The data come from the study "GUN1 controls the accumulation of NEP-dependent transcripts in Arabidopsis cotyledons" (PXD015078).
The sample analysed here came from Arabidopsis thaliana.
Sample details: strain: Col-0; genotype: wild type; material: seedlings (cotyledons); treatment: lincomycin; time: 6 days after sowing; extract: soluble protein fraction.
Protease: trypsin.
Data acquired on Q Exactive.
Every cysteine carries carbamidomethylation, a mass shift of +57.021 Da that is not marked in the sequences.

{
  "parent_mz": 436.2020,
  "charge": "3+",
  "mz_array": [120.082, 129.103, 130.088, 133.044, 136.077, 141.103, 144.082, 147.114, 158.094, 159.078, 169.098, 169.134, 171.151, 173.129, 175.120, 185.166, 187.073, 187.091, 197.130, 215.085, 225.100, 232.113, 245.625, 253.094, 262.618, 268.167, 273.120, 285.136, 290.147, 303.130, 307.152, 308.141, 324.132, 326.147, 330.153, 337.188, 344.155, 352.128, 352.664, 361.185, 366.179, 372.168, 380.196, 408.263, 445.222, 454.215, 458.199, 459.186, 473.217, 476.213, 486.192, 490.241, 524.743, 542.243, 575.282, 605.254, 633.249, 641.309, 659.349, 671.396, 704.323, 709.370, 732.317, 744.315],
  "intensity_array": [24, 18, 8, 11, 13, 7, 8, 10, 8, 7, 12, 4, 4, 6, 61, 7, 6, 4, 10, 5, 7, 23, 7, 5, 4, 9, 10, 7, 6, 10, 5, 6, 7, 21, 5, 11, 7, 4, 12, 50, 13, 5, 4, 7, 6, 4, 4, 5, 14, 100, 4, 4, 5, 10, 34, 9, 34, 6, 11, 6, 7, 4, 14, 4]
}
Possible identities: {"TSHFCVVDADR": "99%"}
Modified residues: only the fixed ones
Calculated monoisotopic mass: 1305.5772 Da
Error: +5.3 ppm
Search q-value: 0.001
Precursor neutral mass: 1305.584 Da
Specificity: one end was not made by the enzyme
Fragment annotation:
- imm F, 120.082
- imm C(cam), 133.044
- y1-NH3, 158.094
- internal DA-CO, 159.078
- y1, 175.120
- internal DA, 187.073
- internal SH, 225.100
- y2-NH3, 273.120
- internal HF, 285.136
- y2, 290.147
- b3-H2O, 308.141
- b3, 326.147
- y3-NH3, 344.155
- y3, 361.185
- internal SHF, 372.168
- a4, 445.222
- y4-H2O, 458.199
- y4-NH3, 459.186
- b4, 473.217
- y4, 476.213
- y5, 575.282
- a5, 605.254
- b5, 633.249
- a6, 704.323
- b6, 732.317